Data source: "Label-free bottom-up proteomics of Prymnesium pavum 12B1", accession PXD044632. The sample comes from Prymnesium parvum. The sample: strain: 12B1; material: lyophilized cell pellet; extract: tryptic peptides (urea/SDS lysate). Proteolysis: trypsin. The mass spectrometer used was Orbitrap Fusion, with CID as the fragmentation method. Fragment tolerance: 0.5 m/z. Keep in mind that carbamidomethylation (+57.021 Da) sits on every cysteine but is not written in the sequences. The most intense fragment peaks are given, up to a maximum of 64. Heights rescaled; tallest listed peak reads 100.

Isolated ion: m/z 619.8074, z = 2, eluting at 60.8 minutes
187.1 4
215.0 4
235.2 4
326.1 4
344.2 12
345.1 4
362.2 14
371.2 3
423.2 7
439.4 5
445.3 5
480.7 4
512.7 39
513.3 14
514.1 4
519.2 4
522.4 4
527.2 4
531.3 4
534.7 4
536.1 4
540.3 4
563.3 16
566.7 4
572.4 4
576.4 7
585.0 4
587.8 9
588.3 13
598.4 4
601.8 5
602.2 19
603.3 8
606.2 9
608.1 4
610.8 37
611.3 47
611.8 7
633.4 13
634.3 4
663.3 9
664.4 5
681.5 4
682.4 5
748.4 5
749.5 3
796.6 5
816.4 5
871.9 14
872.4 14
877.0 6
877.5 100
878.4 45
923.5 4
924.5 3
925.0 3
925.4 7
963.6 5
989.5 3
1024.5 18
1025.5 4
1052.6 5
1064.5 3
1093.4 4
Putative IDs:
1) ITM(ox)PM(ox)PIFEK - confident
PTMs: oxidation on M3 and oxidation on M5; Calculated monoisotopic mass: 1237.6087 Da; Precursor error: -6.8 ppm; Share of listed intensity explained: 55%; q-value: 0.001; Observed mass: 1237.600 Da; Order not fixed by the main ion series: P4-M5, P6-I7, E9-K10
Ions assigned: y3 (423.2); y5 (633.4); y7 (877.5); y8 (1024.5); y8++ (512.7); y9++ (563.3); b3 (362.2); b5 (606.2); b7 (816.4); b8 (963.6); b3-H2O (344.2); b5-H2O (588.3); a2 (187.1); a9 (1064.5); precursor-H2O++ (611.3); y5 M+1 (634.3); y7 M+1 (878.4); y8 M+1 (1025.5)